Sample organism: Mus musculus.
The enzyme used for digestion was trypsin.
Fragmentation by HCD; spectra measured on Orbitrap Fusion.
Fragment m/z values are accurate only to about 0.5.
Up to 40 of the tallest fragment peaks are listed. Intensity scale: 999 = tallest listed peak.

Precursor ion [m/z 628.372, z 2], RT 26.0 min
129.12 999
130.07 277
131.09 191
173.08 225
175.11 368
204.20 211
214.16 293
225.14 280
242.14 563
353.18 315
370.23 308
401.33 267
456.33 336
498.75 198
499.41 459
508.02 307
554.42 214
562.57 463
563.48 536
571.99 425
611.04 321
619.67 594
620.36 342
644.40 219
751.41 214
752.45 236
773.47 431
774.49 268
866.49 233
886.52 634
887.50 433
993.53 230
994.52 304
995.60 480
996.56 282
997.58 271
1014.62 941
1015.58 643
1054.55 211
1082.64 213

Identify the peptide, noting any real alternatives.
IQQIEKDILR
Chance of being right: 0.99

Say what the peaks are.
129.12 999 ?
130.07 277 ?
131.09 191 ?
173.08 225 ?
175.11 368 y1
204.20 211 ?
214.16 293 a2
225.14 280 b2-NH3
242.14 563 b2
353.18 315 b3-NH3
370.23 308 b3
401.33 267 y3
456.33 336 ?
498.75 198 ?
499.41 459 ?
508.02 307 y8^2+
554.42 214 ?
562.57 463 ?
563.48 536 ?
571.99 425 y9^2+
611.04 321 ?
619.67 594 p-H2O^2+
620.36 342 p-NH3^2+
644.40 219 y5
751.41 214 ?
752.45 236 ?
773.47 431 y6
774.49 268 y6 M+1
866.49 233 ?
886.52 634 y7
887.50 433 y7 M+1
993.53 230 ?
994.52 304 ?
995.60 480 ?
996.56 282 ?
997.58 271 ?
1014.62 941 y8
1015.58 643 y8 M+1
1054.55 211 ?
1082.64 213 ?

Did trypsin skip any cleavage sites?
The peptide has 1, after K6.

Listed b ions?
b2 and b3.